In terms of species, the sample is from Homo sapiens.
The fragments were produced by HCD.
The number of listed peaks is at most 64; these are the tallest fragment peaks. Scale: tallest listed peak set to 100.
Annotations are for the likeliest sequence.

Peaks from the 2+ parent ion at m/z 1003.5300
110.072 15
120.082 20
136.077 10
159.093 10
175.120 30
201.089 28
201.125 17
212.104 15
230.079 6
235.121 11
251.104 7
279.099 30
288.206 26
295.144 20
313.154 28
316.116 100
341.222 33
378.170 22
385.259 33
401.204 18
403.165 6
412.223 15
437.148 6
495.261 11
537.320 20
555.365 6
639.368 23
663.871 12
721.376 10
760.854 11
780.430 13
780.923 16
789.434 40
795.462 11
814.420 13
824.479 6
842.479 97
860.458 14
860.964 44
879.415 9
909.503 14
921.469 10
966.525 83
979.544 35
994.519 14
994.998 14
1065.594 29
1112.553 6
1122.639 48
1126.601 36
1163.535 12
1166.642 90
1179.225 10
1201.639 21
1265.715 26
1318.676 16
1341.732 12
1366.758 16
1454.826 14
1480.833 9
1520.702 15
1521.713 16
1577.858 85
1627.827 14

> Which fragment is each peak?
mz,ion
175.120,y_1
288.206,y_2
639.368,y_5
795.462,y_7
909.503,y_8
966.525,y_9
1065.594,y_10
1166.642,y_11
1265.715,y_12
1366.758,y_13
1577.858,y_15
789.434,y_15++
201.089,b_2
316.116,b_3
780.430,y_15-H2O++
780.923,y_15-NH3++
994.519,prec-H2O++
201.125,internal-TV
212.104,internal-PN
295.144,internal-PNT-H2O
313.154,internal-PNT
412.223,internal-PNTV
120.082,immonium F

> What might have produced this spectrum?
1. AEDIPNTVTVGNGVGFFLR (secure, 99%)